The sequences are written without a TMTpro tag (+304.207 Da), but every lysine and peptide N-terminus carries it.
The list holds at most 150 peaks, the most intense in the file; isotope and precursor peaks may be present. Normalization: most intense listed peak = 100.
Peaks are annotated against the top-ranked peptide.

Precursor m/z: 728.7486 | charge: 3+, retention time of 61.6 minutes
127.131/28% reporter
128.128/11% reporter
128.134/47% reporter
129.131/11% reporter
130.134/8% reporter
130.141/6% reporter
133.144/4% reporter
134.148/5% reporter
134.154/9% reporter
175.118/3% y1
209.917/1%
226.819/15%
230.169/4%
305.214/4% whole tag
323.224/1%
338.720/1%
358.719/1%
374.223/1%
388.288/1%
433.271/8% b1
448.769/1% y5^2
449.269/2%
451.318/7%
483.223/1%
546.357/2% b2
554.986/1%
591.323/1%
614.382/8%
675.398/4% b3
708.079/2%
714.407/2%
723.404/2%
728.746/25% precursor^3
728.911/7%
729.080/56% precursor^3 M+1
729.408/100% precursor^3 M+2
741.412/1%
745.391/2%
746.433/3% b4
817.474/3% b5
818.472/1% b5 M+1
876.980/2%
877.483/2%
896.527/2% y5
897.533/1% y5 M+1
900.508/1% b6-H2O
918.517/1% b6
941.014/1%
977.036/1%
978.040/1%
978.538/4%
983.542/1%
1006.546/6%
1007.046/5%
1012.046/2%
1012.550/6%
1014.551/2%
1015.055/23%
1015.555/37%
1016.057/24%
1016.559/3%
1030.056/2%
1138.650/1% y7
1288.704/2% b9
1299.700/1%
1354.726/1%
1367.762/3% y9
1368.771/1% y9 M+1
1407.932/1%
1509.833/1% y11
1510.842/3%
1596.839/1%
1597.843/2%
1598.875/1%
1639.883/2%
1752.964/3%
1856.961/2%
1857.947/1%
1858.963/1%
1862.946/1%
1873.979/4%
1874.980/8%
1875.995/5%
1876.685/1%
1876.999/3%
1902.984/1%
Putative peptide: QLEAATQLEGKTMR [0.99]
PTMs: only the fixed ones
Formula: C81[13C]14H164N22[15N]4O29S
Monoisotopic mass: 2183.2229 Da
Explained intensity: 61%
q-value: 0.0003
Neutral mass: 2183.224 Da
Residues the ladder does not order: L8-E9, G10-M13

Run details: Proteins were digested with trypsin. Data were collected on Orbitrap Fusion Lumos.